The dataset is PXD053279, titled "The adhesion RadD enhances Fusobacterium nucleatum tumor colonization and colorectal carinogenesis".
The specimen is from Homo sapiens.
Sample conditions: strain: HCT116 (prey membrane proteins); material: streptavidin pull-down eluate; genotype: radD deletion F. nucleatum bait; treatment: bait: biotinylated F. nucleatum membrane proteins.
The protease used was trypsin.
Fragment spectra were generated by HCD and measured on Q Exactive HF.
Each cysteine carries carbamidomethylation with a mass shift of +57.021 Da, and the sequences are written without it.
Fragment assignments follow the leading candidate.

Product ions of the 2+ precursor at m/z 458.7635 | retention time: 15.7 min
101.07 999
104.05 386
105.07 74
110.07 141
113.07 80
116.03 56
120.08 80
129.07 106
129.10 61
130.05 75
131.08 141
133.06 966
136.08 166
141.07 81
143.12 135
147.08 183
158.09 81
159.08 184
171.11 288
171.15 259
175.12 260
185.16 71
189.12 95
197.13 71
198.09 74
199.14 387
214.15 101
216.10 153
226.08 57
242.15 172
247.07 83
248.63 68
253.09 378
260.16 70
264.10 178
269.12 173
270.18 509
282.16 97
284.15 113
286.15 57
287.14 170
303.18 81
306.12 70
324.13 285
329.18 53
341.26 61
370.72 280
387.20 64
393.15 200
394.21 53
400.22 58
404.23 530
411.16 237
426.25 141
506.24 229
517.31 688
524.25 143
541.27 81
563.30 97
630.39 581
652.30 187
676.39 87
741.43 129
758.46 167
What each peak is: 175.12 y(1) +R; 303.18 y(2) +Q; 404.23 y(3) +T; 517.31 y(4) +I; 630.39 y(5) +L; 758.46 y(6) +Q; 159.08 b(2) +AS; 287.14 b(3) +Q; 400.22 b(4) +L; 158.09 y(1)-NH3; 286.15 y(2)-NH3; 387.20 y(3)-NH3; 741.43 y(6)-NH3; 370.72 y(6)-H2O++; 141.07 b(2)-H2O; 269.12 b(3)-H2O; 131.08 a(2); 329.18 internal SQL; 101.07 immonium Q
Leading candidate: ASQLITQR
Chance of being right: 99%
Mods: none
Formula: C38H69N13O13
Theoretical neutral mass: 915.5138 Da
Precursor error: -1.5 ppm
Bonds covered: 6 of 7
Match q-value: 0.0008
From protein: Prohibitin-2 (PHB2, Q99623)
Location: 150-157
Protein's organism: Homo sapiens
Neutral mass: 915.512 Da
Termini: one end was not made by the enzyme
Residues whose order the peaks leave open: A1-S2